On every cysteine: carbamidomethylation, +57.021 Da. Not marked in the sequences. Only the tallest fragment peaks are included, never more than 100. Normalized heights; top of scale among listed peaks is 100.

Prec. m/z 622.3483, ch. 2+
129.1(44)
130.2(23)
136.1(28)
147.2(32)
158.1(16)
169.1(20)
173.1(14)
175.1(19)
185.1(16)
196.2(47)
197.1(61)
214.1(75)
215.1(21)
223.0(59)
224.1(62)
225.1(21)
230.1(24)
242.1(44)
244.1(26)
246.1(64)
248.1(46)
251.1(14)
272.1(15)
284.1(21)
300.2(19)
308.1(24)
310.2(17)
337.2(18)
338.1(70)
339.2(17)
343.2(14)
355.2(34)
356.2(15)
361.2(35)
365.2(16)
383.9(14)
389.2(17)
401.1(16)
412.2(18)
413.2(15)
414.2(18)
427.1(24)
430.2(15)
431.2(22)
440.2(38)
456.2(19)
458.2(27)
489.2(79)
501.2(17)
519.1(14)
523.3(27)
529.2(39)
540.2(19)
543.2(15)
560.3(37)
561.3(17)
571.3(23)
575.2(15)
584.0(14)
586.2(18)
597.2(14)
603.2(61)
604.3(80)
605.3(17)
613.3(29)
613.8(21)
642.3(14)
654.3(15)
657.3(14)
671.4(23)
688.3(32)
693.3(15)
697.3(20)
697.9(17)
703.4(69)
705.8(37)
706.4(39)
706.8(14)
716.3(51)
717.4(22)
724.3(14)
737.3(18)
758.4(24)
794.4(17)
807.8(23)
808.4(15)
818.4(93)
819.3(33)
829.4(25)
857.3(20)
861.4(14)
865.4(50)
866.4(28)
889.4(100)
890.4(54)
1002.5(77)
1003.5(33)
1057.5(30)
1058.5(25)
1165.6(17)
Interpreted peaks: 175.1 (y1 +R) | 246.1 (y2 +A) | 737.3 (y6) | 865.4 (y7 +K) | 1002.5 (y8 +H) | 242.1 (b2 +QL) | 224.1 (b2-H2O) | 361.2 (b3-H2O) | 489.2 (b4-H2O) | 560.3 (b5-H2O) | 214.1 (a2) | 613.3 (prec-H2O++) | 136.1 (imm Y) | 866.4 (y7 isotope) | 1003.5 (y8 isotope)
Top candidate: QLHKAEYKAR
Chance of being right: 0.95
Alternatives: -
Formula: C55H90N18O15
Mass error: -1.0 ppm
Bond coverage: 5 of 9
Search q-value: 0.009
Species: Trichodesmium erythraeum

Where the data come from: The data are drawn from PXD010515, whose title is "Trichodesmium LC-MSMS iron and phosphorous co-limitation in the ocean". Material from Trichodesmium erythraeum IMS101 was analysed. Sample details: strain: IMS101. Protease used: trypsin. Instrument used: Orbitrap Fusion. The fragment scans are low resolution (about ±0.5 m/z).